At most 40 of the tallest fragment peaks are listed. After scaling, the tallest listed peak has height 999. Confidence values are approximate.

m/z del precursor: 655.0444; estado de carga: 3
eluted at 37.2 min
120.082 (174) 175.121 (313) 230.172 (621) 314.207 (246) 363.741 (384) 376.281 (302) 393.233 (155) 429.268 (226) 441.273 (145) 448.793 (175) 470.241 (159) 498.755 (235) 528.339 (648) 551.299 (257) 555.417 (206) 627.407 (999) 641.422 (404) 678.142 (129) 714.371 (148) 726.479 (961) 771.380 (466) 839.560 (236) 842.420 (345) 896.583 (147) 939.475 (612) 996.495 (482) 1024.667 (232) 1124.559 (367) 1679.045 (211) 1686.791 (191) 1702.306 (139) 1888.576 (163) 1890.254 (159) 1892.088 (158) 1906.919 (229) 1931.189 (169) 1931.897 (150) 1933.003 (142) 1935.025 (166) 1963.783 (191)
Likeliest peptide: (tmt)-AQVVVLGAGPAGYSAAFR, very strong, 99%
Elemental formula: C87[13C]4H144N23[15N]O24; Calculated monoisotopic mass: 1962.0890 Da; Mass error: +11.4 ppm; Explained intensity: 64%; Bond coverage: 14 of 17; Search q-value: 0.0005; Measured neutral mass: 1962.111 Da
Peaks accounted for: 120.082 = immonium F, 175.121 = y(1), 230.172 = tag ion, 393.233 = y(3), 429.268 = b(2), 470.241 = y(9)^2+, 498.755 = y(10)^2+, 528.339 = b(3), 551.299 = y(5), 627.407 = b(4), 714.371 = y(6), 726.479 = b(5), 771.380 = y(7), 839.560 = b(6), 842.420 = y(8), 896.583 = b(7), 939.475 = y(9), 996.495 = y(10), 1124.559 = y(12)

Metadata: A single TMT-labelled proteomics run of an Erwinia sample, apparently testing acquisition settings (Top10 HCD, isolation width 2, stepped collision energy 45, 60 min gradient). Digested with trypsin. Ion dissociation was performed by HCD.